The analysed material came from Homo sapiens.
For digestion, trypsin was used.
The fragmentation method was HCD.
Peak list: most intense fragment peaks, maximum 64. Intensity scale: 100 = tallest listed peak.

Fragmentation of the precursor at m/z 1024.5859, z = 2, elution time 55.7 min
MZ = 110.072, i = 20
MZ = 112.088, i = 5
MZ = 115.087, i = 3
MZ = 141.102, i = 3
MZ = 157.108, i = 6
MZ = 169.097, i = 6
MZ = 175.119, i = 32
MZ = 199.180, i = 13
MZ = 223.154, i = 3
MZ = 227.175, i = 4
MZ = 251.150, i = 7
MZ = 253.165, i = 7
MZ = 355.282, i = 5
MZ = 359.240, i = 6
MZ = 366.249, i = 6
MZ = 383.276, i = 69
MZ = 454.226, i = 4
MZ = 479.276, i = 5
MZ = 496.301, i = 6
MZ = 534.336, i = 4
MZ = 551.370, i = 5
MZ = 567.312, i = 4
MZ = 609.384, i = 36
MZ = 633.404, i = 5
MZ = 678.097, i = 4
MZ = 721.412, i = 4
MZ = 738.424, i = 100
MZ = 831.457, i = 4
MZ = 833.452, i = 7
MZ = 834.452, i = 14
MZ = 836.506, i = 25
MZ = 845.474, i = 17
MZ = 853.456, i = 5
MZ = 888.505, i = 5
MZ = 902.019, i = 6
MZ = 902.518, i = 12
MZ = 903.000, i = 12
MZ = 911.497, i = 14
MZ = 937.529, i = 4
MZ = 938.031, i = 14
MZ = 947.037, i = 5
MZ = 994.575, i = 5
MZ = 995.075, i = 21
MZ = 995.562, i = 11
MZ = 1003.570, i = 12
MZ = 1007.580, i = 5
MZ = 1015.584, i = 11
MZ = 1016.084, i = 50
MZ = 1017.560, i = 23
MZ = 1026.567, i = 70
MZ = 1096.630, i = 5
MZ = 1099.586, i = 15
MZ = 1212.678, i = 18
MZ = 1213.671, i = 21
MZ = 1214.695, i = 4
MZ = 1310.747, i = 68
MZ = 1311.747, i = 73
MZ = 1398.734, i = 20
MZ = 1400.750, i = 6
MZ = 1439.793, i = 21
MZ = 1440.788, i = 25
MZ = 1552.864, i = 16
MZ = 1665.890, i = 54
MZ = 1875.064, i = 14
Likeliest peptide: LLRPAVGEIFVDELHLAR [confident]
Modified residues: none; Error: -0.3 ppm; From protein: Netrin-G1 (NTNG1, Q9Y2I2); Position in protein: 266-283; Protein's organism: Homo sapiens; Residues the ladder does not order: P4-A5, G7-E8
Peak identities:
738.42 → y6
1311.75 → b12 M+1
383.28 → b3
1310.75 → b12
1665.89 → y15
1016.08 → precursor-NH3 2+
609.38 → y5
175.12 → y1
1440.79 → b13 M+1
836.51 → b8
1439.79 → b13
1398.73 → y12
110.07 → immonium H
1212.68 → y10
845.47 → b15 2+
1552.86 → b14
1099.59 → y9
911.50 → y16 2+
199.18 → a2
902.52 → b16 2+ M+1
903.00 → y16-NH3 2+
1015.58 → precursor-H2O 2+
833.45 → y15 2+
251.15 → internal LH
496.30 → y4
902.02 → b16 2+
157.11 → y1-H2O
366.25 → b3-NH3
169.10 → internal PA
359.24 → y3
355.28 → a3
633.40 → b6-NH3
1096.63 → b10
112.09 → immonium R-NH3
479.28 → y4-NH3
853.46 → y7
551.37 → b5
721.41 → y6-NH3
937.53 → b17 2+
567.31 → internal PAVGEI
534.34 → b5-NH3
227.18 → b2
141.10 → internal PA-CO
223.15 → internal LH-CO